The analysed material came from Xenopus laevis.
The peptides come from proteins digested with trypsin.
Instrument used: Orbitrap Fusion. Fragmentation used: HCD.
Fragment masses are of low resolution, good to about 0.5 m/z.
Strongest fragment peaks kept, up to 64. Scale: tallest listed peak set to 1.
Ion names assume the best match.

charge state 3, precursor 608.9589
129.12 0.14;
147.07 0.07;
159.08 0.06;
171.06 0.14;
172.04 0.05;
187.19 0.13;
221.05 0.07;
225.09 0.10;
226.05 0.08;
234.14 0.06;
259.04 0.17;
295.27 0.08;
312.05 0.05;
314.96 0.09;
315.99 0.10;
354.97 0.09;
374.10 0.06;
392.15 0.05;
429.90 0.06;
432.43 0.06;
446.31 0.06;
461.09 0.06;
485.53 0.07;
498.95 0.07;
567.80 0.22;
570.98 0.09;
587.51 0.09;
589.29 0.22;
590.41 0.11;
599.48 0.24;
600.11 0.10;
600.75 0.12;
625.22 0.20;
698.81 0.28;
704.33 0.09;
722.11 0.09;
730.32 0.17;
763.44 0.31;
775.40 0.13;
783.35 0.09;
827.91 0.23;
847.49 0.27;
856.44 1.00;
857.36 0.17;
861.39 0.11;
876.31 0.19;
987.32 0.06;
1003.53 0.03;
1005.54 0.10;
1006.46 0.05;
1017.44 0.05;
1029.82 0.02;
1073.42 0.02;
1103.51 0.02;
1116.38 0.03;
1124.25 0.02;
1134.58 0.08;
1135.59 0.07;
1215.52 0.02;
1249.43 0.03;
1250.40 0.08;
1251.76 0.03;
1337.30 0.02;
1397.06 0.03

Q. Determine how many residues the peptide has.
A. A total of 16 residues.

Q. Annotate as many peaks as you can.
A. 147.07 -> y1, 589.29 -> y5, 295.27 -> y5²⁺, 704.33 -> y6, 775.40 -> y7, 876.31 -> y8, 1005.54 -> y9, 1134.58 -> y10, 567.80 -> y10²⁺, 1249.43 -> y11, 625.22 -> y11²⁺, 698.81 -> y12²⁺, 763.44 -> y13²⁺, 827.91 -> y14²⁺, 856.44 -> y15²⁺, 171.06 -> b2, 129.12 -> y1-H2O, 847.49 -> y15-H2O²⁺, 590.41 -> y5 M+1, 1006.46 -> y9 M+1, 1135.59 -> y10 M+1

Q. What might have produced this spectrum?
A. LGEEFDEETADGRKTK - 99%

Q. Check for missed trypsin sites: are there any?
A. Missed sites: 2, after R13 and K14.

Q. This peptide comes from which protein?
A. MGC82636 protein (MGC82636, Q6GPT0), residues 68 to 83; it is shared, with other genes numbering 1.

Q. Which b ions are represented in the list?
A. b2.